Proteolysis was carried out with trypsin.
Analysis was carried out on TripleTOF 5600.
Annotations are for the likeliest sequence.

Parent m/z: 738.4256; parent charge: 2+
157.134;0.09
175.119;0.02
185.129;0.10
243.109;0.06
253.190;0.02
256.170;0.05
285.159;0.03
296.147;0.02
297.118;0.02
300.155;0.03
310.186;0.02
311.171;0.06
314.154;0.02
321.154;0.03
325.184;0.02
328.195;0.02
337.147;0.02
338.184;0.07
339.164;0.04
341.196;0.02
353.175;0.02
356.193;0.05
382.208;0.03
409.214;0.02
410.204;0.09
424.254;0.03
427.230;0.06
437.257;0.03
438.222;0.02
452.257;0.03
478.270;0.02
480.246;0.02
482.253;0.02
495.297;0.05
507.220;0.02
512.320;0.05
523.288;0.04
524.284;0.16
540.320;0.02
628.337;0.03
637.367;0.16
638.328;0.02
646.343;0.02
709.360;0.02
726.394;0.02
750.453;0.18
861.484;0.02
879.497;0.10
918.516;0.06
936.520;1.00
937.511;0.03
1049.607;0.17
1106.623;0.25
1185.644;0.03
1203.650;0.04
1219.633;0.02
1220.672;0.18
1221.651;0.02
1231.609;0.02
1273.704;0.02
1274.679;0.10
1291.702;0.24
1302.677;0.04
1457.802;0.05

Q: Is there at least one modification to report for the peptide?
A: None.

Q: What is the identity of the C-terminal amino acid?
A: It is arginine (R).

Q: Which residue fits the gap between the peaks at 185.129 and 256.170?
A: gap=71.041; residue=alanine (A); residue mass=71.037

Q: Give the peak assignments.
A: 175.119 [y1 +R], 338.184 [y2 +Y], 437.257 [y3 +V], 524.284 [y4 +S], 637.367 [y5 +L], 750.453 [y6 +I], 879.497 [y7 +E], 936.520 [y8 +G], 1049.607 [y9 +I], 1106.623 [y10 +G], 1220.672 [y11 +N], 1291.702 [y12 +A], 185.129 [b2 +AI], 256.170 [b3 +A], 427.230 [b5 +NG], 540.320 [b6 +I], 321.154 [y2-NH3], 861.484 [y7-H2O], 918.516 [y8-H2O], 1203.650 [y11-NH3], 1273.704 [y12-H2O], 1274.679 [y12-NH3], 409.214 [b5-H2O], 410.204 [b5-NH3], 523.288 [b6-NH3], 709.360 [b8-NH3], 157.134 [a2], 512.320 [a6], 243.109 [int(ANG)], 285.159 [int(NGI)], 300.155 [int(IGE)], 356.193 [int(IANG)]

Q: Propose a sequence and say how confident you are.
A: AIANGIGEILSVYR
P(correct): 99%
Alternatives: nothing close

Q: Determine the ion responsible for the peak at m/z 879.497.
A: For m/z 879.497, the assignment is y7: the last 7 residues (EILSVYR), charge 1+.

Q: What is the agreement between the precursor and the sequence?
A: The computed m/z is 738.4145; the error is therefore +15.1 ppm.

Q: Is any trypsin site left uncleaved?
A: No missed cleavages.

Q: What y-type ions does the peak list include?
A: y1, y2, y3, y4, y5, y6, y7, y8, y9, y10, y11 and y12.